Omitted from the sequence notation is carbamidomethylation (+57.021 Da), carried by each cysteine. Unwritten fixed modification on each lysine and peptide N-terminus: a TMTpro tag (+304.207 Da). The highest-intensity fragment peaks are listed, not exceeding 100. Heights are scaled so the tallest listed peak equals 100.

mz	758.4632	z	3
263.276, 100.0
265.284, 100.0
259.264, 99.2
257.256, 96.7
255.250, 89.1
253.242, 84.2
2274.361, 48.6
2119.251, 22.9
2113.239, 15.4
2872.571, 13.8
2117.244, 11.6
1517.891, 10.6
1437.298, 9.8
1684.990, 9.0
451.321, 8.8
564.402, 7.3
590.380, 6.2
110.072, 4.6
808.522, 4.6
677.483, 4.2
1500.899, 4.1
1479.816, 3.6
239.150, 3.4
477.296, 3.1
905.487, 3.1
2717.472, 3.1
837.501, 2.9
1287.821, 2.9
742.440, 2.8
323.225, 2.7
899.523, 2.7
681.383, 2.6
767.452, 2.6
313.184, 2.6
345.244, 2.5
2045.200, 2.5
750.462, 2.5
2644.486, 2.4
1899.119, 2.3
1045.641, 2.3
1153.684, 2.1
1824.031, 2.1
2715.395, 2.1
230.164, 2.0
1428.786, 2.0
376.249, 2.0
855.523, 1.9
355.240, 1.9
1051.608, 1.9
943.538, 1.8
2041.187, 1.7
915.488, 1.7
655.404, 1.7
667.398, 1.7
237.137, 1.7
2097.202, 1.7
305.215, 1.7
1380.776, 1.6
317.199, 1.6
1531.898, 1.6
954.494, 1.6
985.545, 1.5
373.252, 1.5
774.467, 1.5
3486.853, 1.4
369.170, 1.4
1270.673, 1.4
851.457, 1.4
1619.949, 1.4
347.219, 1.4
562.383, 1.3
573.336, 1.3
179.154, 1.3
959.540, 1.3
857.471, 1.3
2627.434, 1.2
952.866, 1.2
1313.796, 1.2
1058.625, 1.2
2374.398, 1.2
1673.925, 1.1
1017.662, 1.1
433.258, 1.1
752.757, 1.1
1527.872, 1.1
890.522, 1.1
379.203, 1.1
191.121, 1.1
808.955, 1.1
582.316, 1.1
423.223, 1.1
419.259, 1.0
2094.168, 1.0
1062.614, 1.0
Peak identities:
ion	m/z
intact tag	305.215
b1	376.249
y5-H2O^2	419.259
y1	451.321
b2	477.296
a3	562.383
b3	590.380
y3	655.404
y4	742.440
y8^2	750.462
b5	774.467
y5-H2O	837.501
y5	855.523
y11-NH3^2	890.522
y6	1287.821
Sequence: ATLPSPDKLSGFK (highly likely)
Precursor mass error: +2.9 ppm; Intensity explained: 5%; Backbone bonds with an ion: 9 of 12; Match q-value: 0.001; Measured neutral mass: 2272.368 Da; Residues whose order the peaks leave open: P4-S5, P6-D7, G11-F12

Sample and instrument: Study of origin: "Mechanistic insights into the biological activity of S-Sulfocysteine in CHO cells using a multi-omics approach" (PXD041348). Sample organism: Cricetulus griseus. Recorded for this sample: run type: fraction series; strain: CHO-K1 GS; material: cells; extract: tryptic peptides, high pH reversed-phase fraction; fraction: fraction 4. Protease used: trypsin. Spectrometer: timsTOF Pro.